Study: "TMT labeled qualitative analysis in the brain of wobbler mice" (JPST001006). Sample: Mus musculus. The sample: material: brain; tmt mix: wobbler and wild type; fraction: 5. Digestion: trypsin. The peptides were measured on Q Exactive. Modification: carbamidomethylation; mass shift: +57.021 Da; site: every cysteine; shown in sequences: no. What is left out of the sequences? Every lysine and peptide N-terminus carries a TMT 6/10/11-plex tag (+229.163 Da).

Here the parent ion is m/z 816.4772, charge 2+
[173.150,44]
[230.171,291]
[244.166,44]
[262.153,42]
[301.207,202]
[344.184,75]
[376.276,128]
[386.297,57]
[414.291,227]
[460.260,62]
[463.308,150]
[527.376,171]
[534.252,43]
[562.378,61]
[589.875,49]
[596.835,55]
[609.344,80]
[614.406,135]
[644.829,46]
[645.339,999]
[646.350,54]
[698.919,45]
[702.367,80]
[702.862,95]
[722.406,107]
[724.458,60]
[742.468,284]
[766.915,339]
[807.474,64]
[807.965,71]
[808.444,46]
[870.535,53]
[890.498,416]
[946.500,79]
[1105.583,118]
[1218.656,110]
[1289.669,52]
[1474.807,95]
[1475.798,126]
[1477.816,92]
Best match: AILSQPACVSK
Match confidence: 99%
Not ruled out: none
Mods: only the fixed ones
Formula: C66[13C]8H128N16[15N]2O20S
Theoretical neutral mass: 1630.9482 Da
Backbone bonds with an ion: 9 of 10
From protein: HECT domain E3 ubiquitin protein ligase 4 (Hectd4, E9Q2E4)
Fragment annotation: 230.171: intact tag | 301.207: b(1) | 376.276: y(1) | 386.297: a(2) | 414.291: b(2) | 463.308: y(2) | 527.376: b(3) | 562.378: y(3) | 614.406: b(4) | 722.406: y(4) | 724.458: b(5)-H2O | 742.468: b(5) | 807.474: p-H2O++ | 807.965: p-NH3++ | 890.498: y(6) | 1105.583: y(8) | 1218.656: y(9)